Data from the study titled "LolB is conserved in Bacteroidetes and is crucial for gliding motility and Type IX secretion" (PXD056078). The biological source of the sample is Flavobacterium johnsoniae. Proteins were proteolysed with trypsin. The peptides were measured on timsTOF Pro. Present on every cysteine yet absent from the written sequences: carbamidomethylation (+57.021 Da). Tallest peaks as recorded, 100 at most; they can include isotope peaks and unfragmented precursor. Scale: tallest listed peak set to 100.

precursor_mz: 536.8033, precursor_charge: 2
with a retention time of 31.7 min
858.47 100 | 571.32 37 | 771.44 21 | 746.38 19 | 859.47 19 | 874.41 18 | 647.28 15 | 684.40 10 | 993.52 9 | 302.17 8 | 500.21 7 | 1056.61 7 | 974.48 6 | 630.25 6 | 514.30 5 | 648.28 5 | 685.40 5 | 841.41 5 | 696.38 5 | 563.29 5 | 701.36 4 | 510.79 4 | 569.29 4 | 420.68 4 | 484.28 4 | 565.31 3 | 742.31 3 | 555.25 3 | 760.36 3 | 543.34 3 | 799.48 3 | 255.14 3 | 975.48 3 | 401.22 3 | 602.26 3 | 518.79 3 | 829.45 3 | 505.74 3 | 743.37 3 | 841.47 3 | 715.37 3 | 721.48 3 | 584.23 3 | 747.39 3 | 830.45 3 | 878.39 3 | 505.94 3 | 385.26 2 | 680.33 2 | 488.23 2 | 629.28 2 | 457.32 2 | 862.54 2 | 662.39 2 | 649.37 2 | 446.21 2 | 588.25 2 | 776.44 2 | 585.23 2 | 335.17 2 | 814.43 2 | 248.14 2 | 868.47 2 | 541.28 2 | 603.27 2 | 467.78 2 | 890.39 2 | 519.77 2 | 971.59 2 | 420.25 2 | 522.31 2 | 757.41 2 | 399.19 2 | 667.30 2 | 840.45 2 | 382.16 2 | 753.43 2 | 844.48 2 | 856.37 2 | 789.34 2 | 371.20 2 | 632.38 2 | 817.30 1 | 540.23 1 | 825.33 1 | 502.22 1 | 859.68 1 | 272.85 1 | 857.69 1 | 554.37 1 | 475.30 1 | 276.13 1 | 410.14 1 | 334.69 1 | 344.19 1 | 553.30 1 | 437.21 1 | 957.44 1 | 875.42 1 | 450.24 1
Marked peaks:
mz,ion
385.26,y3
514.30,y4
571.32,y5
684.40,y6
771.44,y7
858.47,y8
302.17,b3
255.14,y2-NH3
753.43,y7-H2O
840.45,y8-H2O
371.20,b4-H2O
484.28,b5-H2O
685.40,y6 isotope
859.47,y8 isotope
Possible peptides: {"TISSLGELPR": "very high"}
Formula: C46H81N13O16
Calculated monoisotopic mass: 1071.5924 Da
Precursor mass error: -0.4 ppm
Bonds covered: 6 of 9
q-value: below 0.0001
Precursor neutral mass: 1071.592 Da